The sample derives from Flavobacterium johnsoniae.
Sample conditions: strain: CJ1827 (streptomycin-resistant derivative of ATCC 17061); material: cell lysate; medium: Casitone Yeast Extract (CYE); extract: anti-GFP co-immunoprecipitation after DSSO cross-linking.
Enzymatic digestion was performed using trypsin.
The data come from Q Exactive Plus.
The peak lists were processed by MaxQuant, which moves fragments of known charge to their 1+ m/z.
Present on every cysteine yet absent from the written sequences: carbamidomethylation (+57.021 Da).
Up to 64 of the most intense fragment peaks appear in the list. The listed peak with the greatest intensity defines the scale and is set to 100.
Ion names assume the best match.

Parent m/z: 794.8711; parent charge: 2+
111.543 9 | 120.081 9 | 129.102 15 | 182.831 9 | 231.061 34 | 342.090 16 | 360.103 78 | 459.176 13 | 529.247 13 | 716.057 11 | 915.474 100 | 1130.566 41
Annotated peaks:
ion	m/z
y8	915.474
b3	360.103
y10	1130.566
b2	231.061
b3-18	342.090
y1-18	129.102
b4	459.176
Assignment: DDEVSQPLLNTDDK (very likely)
Elemental formula: C65H105N17O29 | Backbone bonds with an ion: 4 of 13 | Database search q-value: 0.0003 | Taxon: Flavobacterium johnsoniae | Neutral mass: 1587.728 Da | Stretches of unproven order: S5-Q6, P7-K14